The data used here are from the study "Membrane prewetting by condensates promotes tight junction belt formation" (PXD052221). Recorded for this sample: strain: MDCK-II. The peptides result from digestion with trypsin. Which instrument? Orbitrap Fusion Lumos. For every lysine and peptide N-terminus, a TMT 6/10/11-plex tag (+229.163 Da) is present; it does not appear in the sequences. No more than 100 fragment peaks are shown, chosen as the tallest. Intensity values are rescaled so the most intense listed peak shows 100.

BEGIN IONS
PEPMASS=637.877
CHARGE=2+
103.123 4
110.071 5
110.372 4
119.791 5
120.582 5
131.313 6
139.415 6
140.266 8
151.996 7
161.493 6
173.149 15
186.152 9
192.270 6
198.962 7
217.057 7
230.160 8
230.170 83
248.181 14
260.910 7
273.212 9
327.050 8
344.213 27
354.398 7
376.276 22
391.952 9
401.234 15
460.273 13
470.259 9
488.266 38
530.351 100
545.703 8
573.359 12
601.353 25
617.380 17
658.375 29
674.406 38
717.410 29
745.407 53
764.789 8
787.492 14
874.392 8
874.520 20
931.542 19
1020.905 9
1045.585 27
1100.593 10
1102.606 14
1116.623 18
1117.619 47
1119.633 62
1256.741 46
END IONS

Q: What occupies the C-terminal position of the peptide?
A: Residue: lysine (K).

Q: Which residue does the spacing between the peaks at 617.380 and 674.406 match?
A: Between the peaks lies a gap of 57.026, matching glycine (G), for which the residue mass is 57.021.

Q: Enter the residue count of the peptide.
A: 9 amino acid residues.

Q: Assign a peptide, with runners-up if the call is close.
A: NGSLGSPGK
Match probability: 0.99
Competing matches: none close

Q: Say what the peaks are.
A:
| m/z | ion |
|---|---|
| 530.35 | y3+ |
| 230.17 | tag ion |
| 745.41 | b6+ |
| 674.41 | y5+ |
| 488.27 | b3+ |
| 658.38 | b5+ |
| 717.41 | a6+ |
| 344.21 | b1+ |
| 601.35 | b4+ |
| 376.28 | y1+ |
| 874.52 | y7+ |
| 931.54 | y8+ |
| 617.38 | y4+ |
| 401.23 | b2+ |
| 787.49 | y6+ |
| 460.27 | a3+ |
| 573.36 | a4+ |
| 470.26 | b3-H2O+ |